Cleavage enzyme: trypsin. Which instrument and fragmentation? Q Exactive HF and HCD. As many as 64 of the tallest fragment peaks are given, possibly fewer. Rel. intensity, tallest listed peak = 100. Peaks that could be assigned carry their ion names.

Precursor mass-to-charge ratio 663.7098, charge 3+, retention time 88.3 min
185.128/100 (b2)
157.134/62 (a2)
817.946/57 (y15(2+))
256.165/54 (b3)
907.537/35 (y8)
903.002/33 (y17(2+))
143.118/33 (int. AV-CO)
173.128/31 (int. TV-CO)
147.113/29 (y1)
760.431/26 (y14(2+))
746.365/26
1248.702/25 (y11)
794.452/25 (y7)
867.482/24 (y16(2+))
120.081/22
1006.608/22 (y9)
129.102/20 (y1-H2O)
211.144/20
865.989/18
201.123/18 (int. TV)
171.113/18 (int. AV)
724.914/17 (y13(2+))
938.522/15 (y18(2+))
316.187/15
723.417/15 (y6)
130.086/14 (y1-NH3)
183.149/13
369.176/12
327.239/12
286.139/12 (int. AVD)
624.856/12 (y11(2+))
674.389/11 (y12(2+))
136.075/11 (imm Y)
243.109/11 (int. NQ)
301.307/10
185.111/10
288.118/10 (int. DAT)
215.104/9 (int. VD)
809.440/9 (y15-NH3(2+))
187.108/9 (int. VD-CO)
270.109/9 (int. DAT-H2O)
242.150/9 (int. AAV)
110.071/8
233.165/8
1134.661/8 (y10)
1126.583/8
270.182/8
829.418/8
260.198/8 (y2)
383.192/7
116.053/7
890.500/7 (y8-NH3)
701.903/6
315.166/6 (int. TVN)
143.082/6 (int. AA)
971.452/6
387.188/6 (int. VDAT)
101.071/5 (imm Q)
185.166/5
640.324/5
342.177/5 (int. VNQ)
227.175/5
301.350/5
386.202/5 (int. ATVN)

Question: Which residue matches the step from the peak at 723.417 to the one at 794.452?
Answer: The peaks are 71.035 apart, matching alanine (A) with residue mass 71.037.

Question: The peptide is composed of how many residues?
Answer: A total of 19 residues.

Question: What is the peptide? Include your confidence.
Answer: LAAVDATVNQVLASRYGIK, probability 0.99

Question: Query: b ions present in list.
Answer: b2 and b3.

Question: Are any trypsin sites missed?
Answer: 1, C-terminal to R15.

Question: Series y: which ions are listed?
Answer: y1, y2, y6, y7, y8, y9, y10, y11, y12, y13, y14, y15, y16, y17 and y18.

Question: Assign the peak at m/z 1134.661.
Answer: Assignment for m/z 1134.661: y10, i.e. the last 10 residues (QVLASRYGIK), charge 1+.